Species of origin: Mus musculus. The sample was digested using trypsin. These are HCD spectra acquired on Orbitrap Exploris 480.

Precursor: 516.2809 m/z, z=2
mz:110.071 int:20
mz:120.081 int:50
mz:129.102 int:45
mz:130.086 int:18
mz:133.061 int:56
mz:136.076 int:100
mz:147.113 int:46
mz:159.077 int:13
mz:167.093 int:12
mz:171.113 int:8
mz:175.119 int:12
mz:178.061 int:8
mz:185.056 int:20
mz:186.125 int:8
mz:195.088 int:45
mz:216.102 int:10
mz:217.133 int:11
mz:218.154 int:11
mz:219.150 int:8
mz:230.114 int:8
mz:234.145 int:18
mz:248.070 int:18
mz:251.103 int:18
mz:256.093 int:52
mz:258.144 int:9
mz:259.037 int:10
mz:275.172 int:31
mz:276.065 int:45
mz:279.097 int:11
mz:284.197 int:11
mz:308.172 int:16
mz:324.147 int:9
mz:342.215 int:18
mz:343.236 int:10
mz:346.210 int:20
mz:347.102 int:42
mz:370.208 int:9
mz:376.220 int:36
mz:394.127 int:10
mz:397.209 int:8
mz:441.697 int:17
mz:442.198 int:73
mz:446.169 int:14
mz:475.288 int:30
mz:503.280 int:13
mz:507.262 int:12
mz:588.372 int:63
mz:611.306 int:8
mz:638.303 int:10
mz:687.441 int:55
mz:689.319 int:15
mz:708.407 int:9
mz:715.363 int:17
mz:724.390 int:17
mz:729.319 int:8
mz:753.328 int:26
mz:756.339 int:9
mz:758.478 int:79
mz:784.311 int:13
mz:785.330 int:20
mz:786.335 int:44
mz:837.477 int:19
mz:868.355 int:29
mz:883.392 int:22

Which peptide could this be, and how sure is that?
- GHILVDYSK, 99%

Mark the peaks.
110.071 is Imm-H | 129.102 is y1-H2O | 130.086 is y1-NH3 | 136.076 is Imm-Y | 147.113 is y1 | 167.093 is a2 | 195.088 is b2 | 234.145 is y2 | 308.172 is b3 | 397.209 is y3 | 611.306 is y5 | 724.390 is y6 | 837.477 is y7

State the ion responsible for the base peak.
The peak at m/z 136.076 is assigned to Imm-Y, which represents the immonium ion of tyrosine.

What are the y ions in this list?
y1, y2, y3, y5, y6 and y7.

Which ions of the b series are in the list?
b2 and b3.

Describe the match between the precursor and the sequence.
The theoretical m/z is 516.2796, which gives an error of +2.4 ppm.